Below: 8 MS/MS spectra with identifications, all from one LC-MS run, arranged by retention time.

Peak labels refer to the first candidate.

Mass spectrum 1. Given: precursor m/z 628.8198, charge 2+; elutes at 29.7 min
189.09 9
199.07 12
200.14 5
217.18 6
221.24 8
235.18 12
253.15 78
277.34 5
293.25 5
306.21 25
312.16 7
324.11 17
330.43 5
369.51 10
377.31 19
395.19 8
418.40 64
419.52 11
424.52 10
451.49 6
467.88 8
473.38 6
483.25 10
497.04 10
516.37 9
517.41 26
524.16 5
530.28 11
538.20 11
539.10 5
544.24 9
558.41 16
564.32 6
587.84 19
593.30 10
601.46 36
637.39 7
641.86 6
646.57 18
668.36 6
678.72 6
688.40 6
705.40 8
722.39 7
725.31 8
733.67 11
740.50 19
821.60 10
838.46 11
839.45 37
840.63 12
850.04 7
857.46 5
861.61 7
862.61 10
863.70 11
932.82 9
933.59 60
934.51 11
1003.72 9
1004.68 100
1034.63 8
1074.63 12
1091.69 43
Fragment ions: 253.15 (y2 +SM(ox)), 324.11 (y3 +A), 395.19 (y4 +A), 524.16 (y5 +E), 740.50 (y7 +ES), 839.45 (y8 +V), 418.40 (b1 +(itraq8)-I), 517.41 (b2 +V), 646.57 (b3 +E), 733.67 (b4 +S), 862.61 (b5 +E), 933.59 (b6 +A), 1004.68 (b7 +A), 1091.69 (b8 +S), 235.18 (y2-H2O), 306.21 (y3-H2O), 593.30 (y6-H2O), 722.39 (y7-H2O), 419.52 (b1 isotope), 840.63 (y8 isotope), 934.51 (b6 isotope)
Assignment: (itraq8)-IVESEAASM(ox) (99%)
Elemental formula: C45[13C]7H89N12[15N]O20S | Precursor error: -1.8 ppm | Bonds covered: 8 of 8 | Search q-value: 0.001

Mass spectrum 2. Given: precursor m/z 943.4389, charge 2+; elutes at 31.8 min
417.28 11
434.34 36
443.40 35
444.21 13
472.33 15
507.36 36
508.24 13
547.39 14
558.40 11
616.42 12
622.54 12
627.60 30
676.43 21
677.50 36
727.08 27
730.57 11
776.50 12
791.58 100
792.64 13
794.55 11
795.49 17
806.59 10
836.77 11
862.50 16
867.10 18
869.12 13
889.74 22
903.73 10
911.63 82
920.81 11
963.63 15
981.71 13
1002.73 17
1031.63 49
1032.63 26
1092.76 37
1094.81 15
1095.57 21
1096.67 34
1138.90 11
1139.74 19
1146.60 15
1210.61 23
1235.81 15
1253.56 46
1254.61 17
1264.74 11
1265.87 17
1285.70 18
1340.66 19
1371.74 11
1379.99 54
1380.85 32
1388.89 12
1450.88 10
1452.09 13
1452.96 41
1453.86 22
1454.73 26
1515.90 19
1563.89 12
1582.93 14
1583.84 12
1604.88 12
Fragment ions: 507.36 (y4), 622.54 (y5 +D), 794.55 (y7 +TA), 1095.57 (y10 +ATE), 1210.61 (y11 +D), 1452.96 (y13 +LE), 727.08 (y13++), 434.34 (b1 +(itraq8)-E), 547.39 (b2 +L), 676.43 (b3 +E), 791.58 (b4 +D), 862.50 (b5 +A), 963.63 (b6 +T), 1092.76 (b7 +E), 1264.74 (b9 +TA), 1379.99 (b10 +D), 1450.88 (b11 +A), 776.50 (y7-H2O), 508.24 (y4 isotope), 792.64 (b4 isotope), 1380.85 (b10 isotope), 1453.86 (y13 isotope)
Assignment: (itraq8)-ELEDATETADAM(ox)NR (99%)
Elemental formula: C68[13C]7H124N21[15N]O32S | Precursor error: -2.4 ppm | Bonds covered: 10 of 13 | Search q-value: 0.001

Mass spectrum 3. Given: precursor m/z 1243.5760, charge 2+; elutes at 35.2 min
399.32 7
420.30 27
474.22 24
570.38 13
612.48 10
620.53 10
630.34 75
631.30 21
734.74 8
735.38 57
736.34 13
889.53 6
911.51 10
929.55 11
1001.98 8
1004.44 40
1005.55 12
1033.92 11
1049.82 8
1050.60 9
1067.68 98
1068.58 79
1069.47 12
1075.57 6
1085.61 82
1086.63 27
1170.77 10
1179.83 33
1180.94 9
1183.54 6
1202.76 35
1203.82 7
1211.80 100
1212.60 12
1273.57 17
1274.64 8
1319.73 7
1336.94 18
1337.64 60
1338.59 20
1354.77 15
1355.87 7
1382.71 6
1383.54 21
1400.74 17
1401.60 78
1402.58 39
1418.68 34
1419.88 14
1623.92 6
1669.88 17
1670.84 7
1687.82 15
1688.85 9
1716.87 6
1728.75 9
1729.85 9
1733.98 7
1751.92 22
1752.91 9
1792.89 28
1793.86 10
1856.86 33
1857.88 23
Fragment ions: 630.34 (y5), 1085.61 (y10), 1418.68 (y13 +AM(ox)D), 1751.92 (y16 +AM(ox)D), 1033.92 (y19++ +AED), 420.30 (b1 +(itraq8)-D), 620.53 (b3 +AE), 735.38 (b4 +D), 1401.60 (b10), 1856.86 (b15), 399.32 (y3-H2O), 612.48 (y5-H2O), 1183.54 (y11-NH3), 1400.74 (y13-H2O), 1733.98 (y16-H2O), 1050.60 (b7-H2O), 1383.54 (b10-H2O), 631.30 (y5 isotope), 736.34 (b4 isotope), 1086.63 (y10 isotope), 1402.58 (b10 isotope), 1419.88 (y13 isotope), 1752.91 (y16 isotope), 1857.88 (b15 isotope)
Assignment: (itraq8)-DAEDAM(ox)DAM(ox)DGAVLDGRELR (90%)
Elemental formula: C92[13C]7H164N29[15N]O40S2 | Precursor error: +0.3 ppm | Bonds covered: 6 of 19 | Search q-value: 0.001

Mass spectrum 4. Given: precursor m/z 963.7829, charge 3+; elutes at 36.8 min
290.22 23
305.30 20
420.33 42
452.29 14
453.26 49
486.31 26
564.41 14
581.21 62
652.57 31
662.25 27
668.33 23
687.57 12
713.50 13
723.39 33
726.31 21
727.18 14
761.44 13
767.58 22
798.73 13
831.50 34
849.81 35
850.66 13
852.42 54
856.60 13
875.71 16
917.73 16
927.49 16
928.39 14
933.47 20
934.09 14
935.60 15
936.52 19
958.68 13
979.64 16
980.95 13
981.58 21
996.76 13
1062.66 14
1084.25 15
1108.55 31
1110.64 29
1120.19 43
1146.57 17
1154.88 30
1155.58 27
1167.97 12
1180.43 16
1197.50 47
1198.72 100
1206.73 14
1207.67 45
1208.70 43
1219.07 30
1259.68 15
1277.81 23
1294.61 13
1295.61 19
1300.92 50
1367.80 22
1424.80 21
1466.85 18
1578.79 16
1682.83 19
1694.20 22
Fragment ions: 290.22 (y2 +DR), 453.26 (y3 +Y), 581.21 (y4 +Q), 723.39 (y6 +AA), 852.42 (y7 +E), 981.58 (y8 +E), 1197.50 (y10 +SE), 1367.80 (y12 +GI), 1424.80 (y13 +G), 798.73 (y16++ +GGG), 1682.83 (y17 +S), 979.64 (b5), 1108.55 (b6 +E), 1207.67 (b7 +V), 1294.61 (b8 +S), 1084.25 (b18++), 1219.07 (b21++ +AAQ), 1180.43 (y10-NH3), 1110.64 (y9 or b19-H2O++), 1300.92 (b22++ or y22++)
Assignment: (ac)-M(ox)VEK(itraq8)EEVSGGGGGISEEEAAQYDR (99%)
Elemental formula: C112[13C]7H189N32[15N]O48S | Precursor error: -0.7 ppm | Bonds covered: 13 of 23 | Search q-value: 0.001

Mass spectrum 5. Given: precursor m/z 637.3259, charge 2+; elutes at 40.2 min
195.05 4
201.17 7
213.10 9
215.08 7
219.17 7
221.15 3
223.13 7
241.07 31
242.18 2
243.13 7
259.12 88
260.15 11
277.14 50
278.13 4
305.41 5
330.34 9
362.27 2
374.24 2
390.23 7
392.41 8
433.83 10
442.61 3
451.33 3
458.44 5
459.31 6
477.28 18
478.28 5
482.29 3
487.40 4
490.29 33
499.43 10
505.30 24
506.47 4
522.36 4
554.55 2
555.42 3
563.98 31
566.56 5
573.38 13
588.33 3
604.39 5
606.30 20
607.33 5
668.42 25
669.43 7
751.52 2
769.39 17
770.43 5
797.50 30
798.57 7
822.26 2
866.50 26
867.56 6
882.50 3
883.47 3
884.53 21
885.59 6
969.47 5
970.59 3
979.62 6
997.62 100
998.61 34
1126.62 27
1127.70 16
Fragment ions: 277.14 (y2 +EE), 390.23 (y3 +I), 477.28 (y4 +S), 606.30 (y5 +E), 769.39 (y6 +Y), 882.50 (y7 +L), 392.41 (b1 +(itraq8)-S), 505.30 (b2 +L), 668.42 (b3 +Y), 797.50 (b4 +E), 884.53 (b5 +S), 997.62 (b6 +I), 1126.62 (b7 +E), 259.12 (y2-H2O), 459.31 (y4-H2O), 588.33 (y5-H2O), 487.40 (b2-H2O), 866.50 (b5-H2O), 979.62 (b6-H2O), 478.28 (y4 isotope), 506.47 (b2 isotope), 607.33 (y5 isotope), 669.43 (b3 isotope), 770.43 (y6 isotope), 798.57 (b4 isotope), 867.56 (b5-H2O isotope), 885.59 (b5 isotope), 998.61 (b6 isotope), 1127.70 (b7 isotope)
Assignment: (itraq8)-SLYESIEE (99%)
Elemental formula: C49[13C]7H88N11[15N]O21 | Precursor error: -1.5 ppm | Bonds covered: 7 of 7 | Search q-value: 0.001

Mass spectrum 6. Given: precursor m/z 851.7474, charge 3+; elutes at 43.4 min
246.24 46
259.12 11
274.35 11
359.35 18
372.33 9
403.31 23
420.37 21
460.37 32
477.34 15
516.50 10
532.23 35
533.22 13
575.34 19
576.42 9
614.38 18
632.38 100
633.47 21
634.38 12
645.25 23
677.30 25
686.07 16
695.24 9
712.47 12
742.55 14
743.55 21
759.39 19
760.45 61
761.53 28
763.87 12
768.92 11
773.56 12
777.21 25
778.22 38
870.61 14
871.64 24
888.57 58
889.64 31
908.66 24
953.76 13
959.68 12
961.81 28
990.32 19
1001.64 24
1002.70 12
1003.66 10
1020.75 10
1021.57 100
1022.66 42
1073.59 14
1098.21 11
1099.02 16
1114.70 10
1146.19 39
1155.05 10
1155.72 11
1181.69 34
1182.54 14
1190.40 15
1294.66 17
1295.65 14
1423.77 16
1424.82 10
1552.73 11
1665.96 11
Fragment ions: 246.24 (y2 +AR), 359.35 (y3 +I), 460.37 (y4 +T), 575.34 (y5 +D), 632.38 (y6 +G), 760.45 (y7 +Q), 888.57 (y8 +Q), 1001.64 (y9 +L), 420.37 (b1 +(itraq8)-D), 677.30 (b4 +AGE), 1021.57 (b7 +C(cam)AI), 1181.69 (b8 +C(cam)), 1294.66 (b9 +L), 1423.77 (b10 +E), 712.47 (b10++), 1552.73 (b11 +E), 777.21 (b11++), 1665.96 (b12 +L), 961.81 (b14++ +QQ), 990.32 (b15++ +G), 1098.21 (b17++ +DT), 1190.40 (b19++ +IA), 614.38 (y6-H2O), 742.55 (y7-H2O), 743.55 (y7-NH3), 870.61 (y8-H2O), 576.42 (y5 isotope), 633.47 (y6 isotope), 761.53 (y7 isotope), 889.64 (y8 isotope), 1002.70 (y9 isotope), 1022.66 (b7 isotope), 1182.54 (b8 isotope), 1295.65 (b9 isotope), 1424.82 (b10 isotope)
Assignment: (itraq8)-DAGEC(cam)AIC(cam)LEELQQGDTIAR (99%)
Elemental formula: C97[13C]7H173N30[15N]O39S2 | Precursor error: +2.0 ppm | Bonds covered: 15 of 19 | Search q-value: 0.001

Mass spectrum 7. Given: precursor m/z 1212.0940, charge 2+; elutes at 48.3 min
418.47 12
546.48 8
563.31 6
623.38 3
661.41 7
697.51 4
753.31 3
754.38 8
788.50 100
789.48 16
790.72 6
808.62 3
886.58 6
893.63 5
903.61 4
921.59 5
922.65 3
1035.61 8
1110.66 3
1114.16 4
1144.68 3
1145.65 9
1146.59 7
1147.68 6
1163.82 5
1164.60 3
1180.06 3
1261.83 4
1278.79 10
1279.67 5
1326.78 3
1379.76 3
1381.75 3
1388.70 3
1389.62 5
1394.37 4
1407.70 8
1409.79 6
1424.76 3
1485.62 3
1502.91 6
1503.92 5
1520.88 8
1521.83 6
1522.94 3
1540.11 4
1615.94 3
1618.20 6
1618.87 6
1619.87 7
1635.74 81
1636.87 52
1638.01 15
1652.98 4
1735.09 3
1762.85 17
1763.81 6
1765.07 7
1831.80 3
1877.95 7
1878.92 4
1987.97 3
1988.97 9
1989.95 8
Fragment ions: 563.31 (y4), 788.50 (y6 +PQ), 1388.70 (y11), 1615.94 (y13 +LN), 1762.85 (y14 +F), 1877.95 (y15 +D), 418.47 (b1 +(itraq8)-I), 546.48 (b2 +Q), 661.41 (b3 +D), 921.59 (b5 +FL), 1035.61 (b6 +N), 1163.82 (b7 +Q), 1278.79 (b8 +D), 1407.70 (b9 +E), 1520.88 (b10 +L), 1635.74 (b11 +D), 886.58 (y7-NH3), 1987.97 (y16-H2O), 1988.97 (y16-NH3), 1261.83 (b8-NH3), 1618.87 (b11-NH3), 893.63 (a5), 1379.76 (a9), 1145.65 (y9 or b7-H2O), 789.48 (y6 isotope), 922.65 (b5 isotope), 1279.67 (b8 isotope), 1521.83 (b10 isotope), 1619.87 (b11-NH3 isotope), 1636.87 (b11 isotope), 1763.81 (y14 isotope), 1878.92 (y15 isotope), 1989.95 (y16-NH3 isotope)
Assignment: (itraq8)-IQDFLNQDELDPQC(cam)VER (99%)
Elemental formula: C96[13C]7H163N28[15N]O36S | Precursor error: -0.3 ppm | Bonds covered: 12 of 16 | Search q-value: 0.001

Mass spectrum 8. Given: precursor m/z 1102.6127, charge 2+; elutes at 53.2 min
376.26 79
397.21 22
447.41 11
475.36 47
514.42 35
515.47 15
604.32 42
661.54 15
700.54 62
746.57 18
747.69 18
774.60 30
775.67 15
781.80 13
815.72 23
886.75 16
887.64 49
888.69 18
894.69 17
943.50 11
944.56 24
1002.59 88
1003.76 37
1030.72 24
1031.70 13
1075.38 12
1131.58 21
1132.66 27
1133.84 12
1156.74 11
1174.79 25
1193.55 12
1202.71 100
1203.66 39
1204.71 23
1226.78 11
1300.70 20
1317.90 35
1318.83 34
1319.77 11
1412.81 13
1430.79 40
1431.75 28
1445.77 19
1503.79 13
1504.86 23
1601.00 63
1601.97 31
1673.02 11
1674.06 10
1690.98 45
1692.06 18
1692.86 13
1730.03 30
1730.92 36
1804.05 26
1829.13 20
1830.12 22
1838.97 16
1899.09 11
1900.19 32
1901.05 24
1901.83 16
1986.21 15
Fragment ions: 514.42 (y4), 700.54 (y6 +AD), 815.72 (y7 +D), 886.75 (y8 +A), 943.50 (y9 +G), 1030.72 (y10 +S), 1131.58 (y11 +T), 1202.71 (y12 +A), 1317.90 (y13 +D), 1430.79 (y14 +L), 1601.00 (y16 +GL), 1730.03 (y17 +E), 1829.13 (y18 +V), 376.26 (b1 +(itraq8)-A), 475.36 (b2 +V), 604.32 (b3 +E), 661.54 (b4 +G), 774.60 (b5 +L), 887.64 (b6 +L), 1002.59 (b7 +D), 1174.79 (b9 +AT), 1504.86 (b13), 1690.98 (b15 +AD), 1804.05 (b16 +L), 1300.70 (y13-NH3), 1412.81 (y14-H2O), 1156.74 (b9-H2O), 1673.02 (b15-H2O), 1899.09 (b17-H2O), 447.41 (a2), 746.57 (a5), 515.47 (y4 isotope), 775.67 (b5 isotope), 888.69 (b6 isotope), 1003.76 (b7 isotope), 1031.70 (y10 isotope), 1203.66 (y12 isotope), 1431.75 (y14 isotope), 1601.97 (y16 isotope), 1674.06 (b15-H2O isotope), 1692.06 (b15 isotope), 1730.92 (y17 isotope), 1830.12 (y18 isotope)
Assignment: (itraq8)-AVEGLLDATSGADADLLLR (90%)
Elemental formula: C88[13C]7H162N25[15N]O33 | Precursor error: +4.8 ppm | Bonds covered: 15 of 18 | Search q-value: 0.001

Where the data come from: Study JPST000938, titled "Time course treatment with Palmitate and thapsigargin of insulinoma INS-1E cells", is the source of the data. Sample origin: Rattus rattus. Sample conditions: material: INS-1E insulinoma cells; strain: INS-1E. Cleaved with trypsin. How were the spectra acquired? On LTQ Orbitrap Velos, using CID. MS2 resolution: low (0.5 m/z tolerance).